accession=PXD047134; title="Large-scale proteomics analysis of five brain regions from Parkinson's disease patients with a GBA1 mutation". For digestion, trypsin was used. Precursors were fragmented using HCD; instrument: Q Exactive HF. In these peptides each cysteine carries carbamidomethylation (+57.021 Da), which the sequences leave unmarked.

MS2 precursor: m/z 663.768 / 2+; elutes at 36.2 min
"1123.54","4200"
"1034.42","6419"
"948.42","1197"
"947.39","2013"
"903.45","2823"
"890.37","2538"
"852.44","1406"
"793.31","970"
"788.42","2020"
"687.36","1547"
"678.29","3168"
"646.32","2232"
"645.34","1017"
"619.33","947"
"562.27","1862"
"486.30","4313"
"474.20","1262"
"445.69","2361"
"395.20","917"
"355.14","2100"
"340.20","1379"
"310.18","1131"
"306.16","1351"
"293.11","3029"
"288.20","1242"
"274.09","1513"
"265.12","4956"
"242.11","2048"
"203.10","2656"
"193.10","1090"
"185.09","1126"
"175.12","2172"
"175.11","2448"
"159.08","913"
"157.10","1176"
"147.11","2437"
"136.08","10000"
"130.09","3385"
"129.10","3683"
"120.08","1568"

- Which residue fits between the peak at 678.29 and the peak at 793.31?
  The gap equals 115.02 and corresponds to aspartate (D), which has a residue mass of 115.03.

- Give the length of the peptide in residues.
  The peptide has 12 residues.

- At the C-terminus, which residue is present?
  Arginine (R).

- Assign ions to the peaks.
  136.08: imm(Y) | 1034.42: y10 | 265.12: a2 | 678.29: y6 | 293.11: b2 | 890.37: y8 | 445.69: y8(2+) | 175.12: y1 | 242.11: internal SGP | 947.39: y9 | 306.16: y2 | 474.20: y9(2+) | 793.31: y7

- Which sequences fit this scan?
  1. YESGPDGGEEMR | 99%

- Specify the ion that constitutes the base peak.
  The signal at m/z 136.08 corresponds to imm(Y), namely the immonium ion of tyrosine.

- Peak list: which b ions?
  b2.

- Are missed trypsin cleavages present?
  The peptide contains none.

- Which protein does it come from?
  Isoform S of Kinesin light chain 1 (KLC1, Q07866-8), residues 532 to 543.